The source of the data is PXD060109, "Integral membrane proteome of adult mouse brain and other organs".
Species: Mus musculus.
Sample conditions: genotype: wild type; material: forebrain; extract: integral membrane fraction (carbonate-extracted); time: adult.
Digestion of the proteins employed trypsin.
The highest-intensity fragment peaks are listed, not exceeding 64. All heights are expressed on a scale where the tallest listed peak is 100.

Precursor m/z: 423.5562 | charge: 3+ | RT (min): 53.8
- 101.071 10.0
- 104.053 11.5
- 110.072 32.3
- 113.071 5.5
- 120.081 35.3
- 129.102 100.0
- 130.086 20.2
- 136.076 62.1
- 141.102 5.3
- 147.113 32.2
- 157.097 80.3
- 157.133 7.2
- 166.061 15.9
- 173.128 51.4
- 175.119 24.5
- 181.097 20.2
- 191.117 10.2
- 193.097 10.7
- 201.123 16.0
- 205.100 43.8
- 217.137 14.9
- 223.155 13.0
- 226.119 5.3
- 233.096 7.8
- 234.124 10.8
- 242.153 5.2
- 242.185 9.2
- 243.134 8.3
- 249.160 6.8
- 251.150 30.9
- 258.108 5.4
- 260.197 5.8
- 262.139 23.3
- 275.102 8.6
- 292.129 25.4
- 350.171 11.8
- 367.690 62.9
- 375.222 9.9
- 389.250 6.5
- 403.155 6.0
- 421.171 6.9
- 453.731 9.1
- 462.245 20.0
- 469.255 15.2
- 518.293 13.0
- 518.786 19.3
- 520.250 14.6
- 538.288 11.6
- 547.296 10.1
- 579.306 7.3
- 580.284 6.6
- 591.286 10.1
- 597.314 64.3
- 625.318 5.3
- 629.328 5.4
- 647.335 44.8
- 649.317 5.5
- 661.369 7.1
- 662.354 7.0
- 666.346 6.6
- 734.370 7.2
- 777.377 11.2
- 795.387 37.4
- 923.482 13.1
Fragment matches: imm(Q) 101.07; imm(M) 104.05; y1-H2O 129.10; y1-NH3 130.09; imm(Y) 136.08; y1 147.11; a2 205.10; b2 233.10; y2 262.14; y3 375.22; EQY internal 421.17; y7-NH3²⁺ 453.73; y7²⁺ 462.25; y8²⁺ 518.79; y4 538.29; y5-NH3 649.32; y5 666.35; y6-H2O 777.38; y6 795.39; y7 923.48
Sequences that fit:
1. TMLKEQYIDK 99%
PTMs: none | Elemental formula: C56H93N13O18S | Calculated monoisotopic mass: 1267.6482 Da | Explained intensity: 37% | Bonds covered: 8 of 9 | Organism: Mus musculus | Neutral mass: 1267.647 Da | Stretches of unproven order: T1-M2